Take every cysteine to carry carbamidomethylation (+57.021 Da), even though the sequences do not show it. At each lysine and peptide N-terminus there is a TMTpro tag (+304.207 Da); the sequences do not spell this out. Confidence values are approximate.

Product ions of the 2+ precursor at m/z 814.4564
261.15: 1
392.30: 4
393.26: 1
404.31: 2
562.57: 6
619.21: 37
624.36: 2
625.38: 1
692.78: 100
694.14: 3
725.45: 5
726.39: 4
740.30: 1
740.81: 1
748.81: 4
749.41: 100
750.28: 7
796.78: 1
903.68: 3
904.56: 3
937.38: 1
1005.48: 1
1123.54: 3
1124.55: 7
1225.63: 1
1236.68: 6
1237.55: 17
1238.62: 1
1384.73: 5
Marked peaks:
392.30 y3
903.68 y7
404.31 b1
624.36 b3
725.45 b4
1123.54 b7
1236.68 b8
393.26 y3 isotope
Match: VGYTPDWIFLL (90%)
Modified residues: only the fixed ones
Elemental formula: C75[13C]7H119N13[15N]2O19
Calculated mass: 1626.8982 Da
Mass error: +0.0 ppm
Matched intensity: 8%
Backbone bonds with an ion: 5 of 10
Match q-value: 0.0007

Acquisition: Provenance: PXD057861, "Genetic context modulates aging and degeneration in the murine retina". The biological material was derived from Mus musculus. Experimental condition: material: retina; mixed conditions: nine mouse strains at 4, 12 and 18 months, both sexes, plus pooled carrier channel. The enzyme used for digestion was trypsin. Instrument: Orbitrap Eclipse, CID. Fragment m/z values are accurate only to about 0.5.